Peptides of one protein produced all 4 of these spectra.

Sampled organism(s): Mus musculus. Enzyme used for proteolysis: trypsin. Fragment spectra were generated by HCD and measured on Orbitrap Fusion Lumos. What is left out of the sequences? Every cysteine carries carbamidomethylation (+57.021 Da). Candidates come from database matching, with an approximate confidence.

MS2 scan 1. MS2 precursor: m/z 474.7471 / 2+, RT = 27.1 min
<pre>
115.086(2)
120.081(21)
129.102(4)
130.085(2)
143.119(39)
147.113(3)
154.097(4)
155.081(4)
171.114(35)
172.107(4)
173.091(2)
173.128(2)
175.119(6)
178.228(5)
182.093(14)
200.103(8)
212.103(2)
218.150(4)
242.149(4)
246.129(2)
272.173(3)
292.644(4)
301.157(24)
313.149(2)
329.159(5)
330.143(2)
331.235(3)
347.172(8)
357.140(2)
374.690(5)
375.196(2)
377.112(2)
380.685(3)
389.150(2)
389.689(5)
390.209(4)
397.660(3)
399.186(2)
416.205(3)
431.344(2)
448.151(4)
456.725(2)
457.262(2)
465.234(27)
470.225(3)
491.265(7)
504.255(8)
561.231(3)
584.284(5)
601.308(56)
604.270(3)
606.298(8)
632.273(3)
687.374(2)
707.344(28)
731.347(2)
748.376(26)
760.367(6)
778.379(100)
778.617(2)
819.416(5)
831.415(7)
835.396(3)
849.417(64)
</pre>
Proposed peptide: VAATDCIAK
Estimated probability: 99%
Peak labels: 778.379 [y7] | 849.417 [y8] | 143.119 [a2] | 171.114 [b2] | 707.344 [y6] | 606.298 [y5] | 491.265 [y4] | 831.415 [y8-H2O] | 760.367 [y7-H2O] | 389.689 [y7++] | 242.149 [b3] | 218.150 [y2] | 448.151 [internal ATDC] | 155.081 [internal AT-H2O] | 129.102 [y1-H2O] | 416.205 [y8-H2O++] | 147.113 [y1] | 380.685 [y7-H2O++] | 331.235 [y3] | 377.112 [internal TDC] | 389.150 [internal DCI] | 130.085 [y1-NH3] | 731.347 [b7] | 173.091 [internal AT]

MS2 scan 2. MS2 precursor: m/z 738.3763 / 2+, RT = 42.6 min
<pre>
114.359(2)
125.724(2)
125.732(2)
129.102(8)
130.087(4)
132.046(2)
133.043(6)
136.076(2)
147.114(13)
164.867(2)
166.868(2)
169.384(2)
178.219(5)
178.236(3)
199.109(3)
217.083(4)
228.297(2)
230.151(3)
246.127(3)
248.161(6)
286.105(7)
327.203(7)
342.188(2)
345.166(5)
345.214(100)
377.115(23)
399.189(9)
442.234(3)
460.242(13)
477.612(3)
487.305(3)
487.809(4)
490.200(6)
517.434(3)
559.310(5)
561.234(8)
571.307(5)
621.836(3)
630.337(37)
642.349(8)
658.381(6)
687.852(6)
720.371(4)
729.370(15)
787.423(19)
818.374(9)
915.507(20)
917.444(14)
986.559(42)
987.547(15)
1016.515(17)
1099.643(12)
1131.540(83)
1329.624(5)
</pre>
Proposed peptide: TDCIAKEVVDPTK
Estimated probability: 99%
Peak labels: 345.214 [y3] | 1131.540 [b10] | 986.559 [y9] | 630.337 [y11++] | 377.115 [b3] | 915.507 [y8] | 787.423 [y7] | 1016.515 [b9] | 729.370 [p-H2O++] | 917.444 [b8] | 460.242 [y4] | 147.114 [y1] | 1099.643 [y10] | 818.374 [b7] | 561.234 [b5] | 129.102 [y1-H2O] | 327.203 [y3-H2O] | 133.043 [imm(C(cam))] | 658.381 [y6] | 490.200 [b4] | 248.161 [y2] | 687.852 [y12++] | 559.310 [y5] | 1329.624 [b12] | 345.166 [b6++] | 217.083 [b2] | 130.087 [y1-NH3] | 199.109 [internal PT] | 230.151 [y2-H2O] | 442.234 [y4-H2O]

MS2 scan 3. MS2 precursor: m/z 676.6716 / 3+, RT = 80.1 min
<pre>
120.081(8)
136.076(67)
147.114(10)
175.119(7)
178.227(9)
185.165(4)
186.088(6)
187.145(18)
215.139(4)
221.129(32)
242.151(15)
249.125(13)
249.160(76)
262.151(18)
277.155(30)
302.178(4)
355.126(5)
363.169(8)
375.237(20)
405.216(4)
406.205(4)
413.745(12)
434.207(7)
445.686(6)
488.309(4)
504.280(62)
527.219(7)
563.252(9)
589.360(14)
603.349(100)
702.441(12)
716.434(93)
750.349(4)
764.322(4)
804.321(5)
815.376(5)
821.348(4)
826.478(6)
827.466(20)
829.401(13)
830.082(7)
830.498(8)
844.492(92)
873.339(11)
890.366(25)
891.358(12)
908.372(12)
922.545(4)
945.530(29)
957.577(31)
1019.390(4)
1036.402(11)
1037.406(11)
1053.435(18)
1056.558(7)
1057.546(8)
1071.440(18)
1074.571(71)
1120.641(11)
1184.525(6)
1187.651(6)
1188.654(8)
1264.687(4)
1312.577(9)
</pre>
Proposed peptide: TFNAESNGSYLQLVEISR
Estimated probability: 99%
Peak labels: 603.349 [y5] | 716.434 [y6] | 844.492 [y7] | 249.160 [internal YL-CO] | 136.076 [imm(Y)] | 504.280 [y4] | 221.129 [a2] | 957.577 [y8] | 277.155 [internal YL] | 890.366 [b9-H2O] | 375.237 [y3] | 827.466 [y7-NH3] | 1053.435 [b10-H2O] | 1071.440 [b10] | 262.151 [y2] | 242.151 [internal LQ] | 249.125 [b2] | 413.745 [y7-H2O++] | 891.358 [b9-NH3] | 908.372 [b9] | 1120.641 [y9] | 1312.577 [b12] | 563.252 [b5] | 363.169 [b3] | 120.081 [imm(F)] | 434.207 [b4] | 175.119 [y1] | 826.478 [y7-H2O] | 186.088 [internal NA] | 1184.525 [b11] | 804.321 [b8-NH3] | 821.348 [b8] | 405.216 [internal YLQ] | 1264.687 [y11] | 764.322 [b7] | 302.178 [y5++]

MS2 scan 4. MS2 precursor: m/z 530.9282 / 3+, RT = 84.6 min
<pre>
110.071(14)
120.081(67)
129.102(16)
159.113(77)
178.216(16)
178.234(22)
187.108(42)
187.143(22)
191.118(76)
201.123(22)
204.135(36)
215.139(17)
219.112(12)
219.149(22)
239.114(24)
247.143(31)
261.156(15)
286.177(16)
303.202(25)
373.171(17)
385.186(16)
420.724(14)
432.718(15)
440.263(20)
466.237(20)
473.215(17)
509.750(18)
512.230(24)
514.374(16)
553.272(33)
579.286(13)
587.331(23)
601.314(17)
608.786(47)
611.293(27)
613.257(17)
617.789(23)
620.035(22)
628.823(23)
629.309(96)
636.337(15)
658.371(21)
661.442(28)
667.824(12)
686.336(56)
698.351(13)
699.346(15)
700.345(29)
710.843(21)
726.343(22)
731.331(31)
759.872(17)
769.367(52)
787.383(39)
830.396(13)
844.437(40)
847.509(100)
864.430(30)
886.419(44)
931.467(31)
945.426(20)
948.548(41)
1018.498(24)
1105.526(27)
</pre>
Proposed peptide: VASVESSSGEAFHVGK
Estimated probability: 90%
Peak labels: 120.081 [imm(F)] | 608.786 [y12-H2O++] | 187.108 [y2-NH3] | 844.437 [y8] | 204.135 [y2] | 553.272 [y11++] | 931.467 [y9] | 1105.526 [y11] | 303.202 [y3] | 1018.498 [y10] | 587.331 [y5] | 617.789 [y12++] | 710.843 [y14++] | 658.371 [y6] | 440.263 [y4] | 466.237 [y9++] | 509.750 [y10++] | 286.177 [y3-NH3] | 129.102 [y1-H2O] | 110.071 [imm(H)]

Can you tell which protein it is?
Alpha-2-HS-glycoprotein (AHSG, P12763, Bos taurus).

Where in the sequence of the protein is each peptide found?
TFNAESNGSYLQLVEISR (170-187), VAATDCIAK (203-211), TDCIAKEVVDPTK (206-218), VASVESSSGEAFHVGK (318-333).

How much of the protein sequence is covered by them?
The protein has 359 residues and they cover 50 of them (14%).